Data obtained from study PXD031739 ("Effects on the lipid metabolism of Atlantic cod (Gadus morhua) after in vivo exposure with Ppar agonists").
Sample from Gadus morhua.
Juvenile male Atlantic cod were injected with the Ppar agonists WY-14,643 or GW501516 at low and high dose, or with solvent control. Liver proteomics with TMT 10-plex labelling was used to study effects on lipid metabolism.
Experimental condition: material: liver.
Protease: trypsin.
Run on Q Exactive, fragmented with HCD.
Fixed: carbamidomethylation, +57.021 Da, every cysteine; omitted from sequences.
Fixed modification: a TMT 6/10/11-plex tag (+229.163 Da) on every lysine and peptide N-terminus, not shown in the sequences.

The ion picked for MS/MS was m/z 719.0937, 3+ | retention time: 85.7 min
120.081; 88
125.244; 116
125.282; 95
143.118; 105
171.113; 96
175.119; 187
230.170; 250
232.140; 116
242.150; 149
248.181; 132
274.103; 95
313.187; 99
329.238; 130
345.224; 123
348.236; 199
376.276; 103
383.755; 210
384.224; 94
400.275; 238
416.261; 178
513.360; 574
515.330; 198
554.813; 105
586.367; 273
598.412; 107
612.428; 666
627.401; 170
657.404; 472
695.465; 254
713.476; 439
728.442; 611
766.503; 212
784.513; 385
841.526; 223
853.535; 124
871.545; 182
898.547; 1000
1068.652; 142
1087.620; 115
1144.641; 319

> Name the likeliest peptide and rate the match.
VAIVTASTDGIGLAAAVALGR
Conf.: almost certain
Other candidates: none in contention

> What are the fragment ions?
143.118 [GI-CO internal] | 171.113 [GI internal] | 175.119 [y1] | 230.170 [cleaved tag] | 232.140 [y2] | 242.150 [GLA internal] | 274.103 [TDG internal] | 313.187 [GLAA internal] | 329.238 [b1] | 345.224 [y3] | 400.275 [b2] | 416.261 [y4] | 513.360 [b3] | 515.330 [y5] | 586.367 [y6] | 612.428 [b4] | 657.404 [y7] | 695.465 [b5-H2O] | 713.476 [b5] | 728.442 [y8] | 766.503 [b6-H2O] | 784.513 [b6] | 841.526 [y9] | 853.535 [b7-H2O] | 871.545 [b7] | 898.547 [y10] | 1068.652 [y12] | 1087.620 [b9] | 1144.641 [b10]

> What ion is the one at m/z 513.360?
The signal at m/z 513.360 is annotated b3: the first 3 residues (VAI), charge 1+.

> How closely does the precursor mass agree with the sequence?
The mass error is +0.8 ppm, as the calculated m/z is 719.0931.

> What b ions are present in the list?
b1, b2, b3, b4, b5, b6, b7, b9 and b10.

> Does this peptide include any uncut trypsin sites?
No missed sites.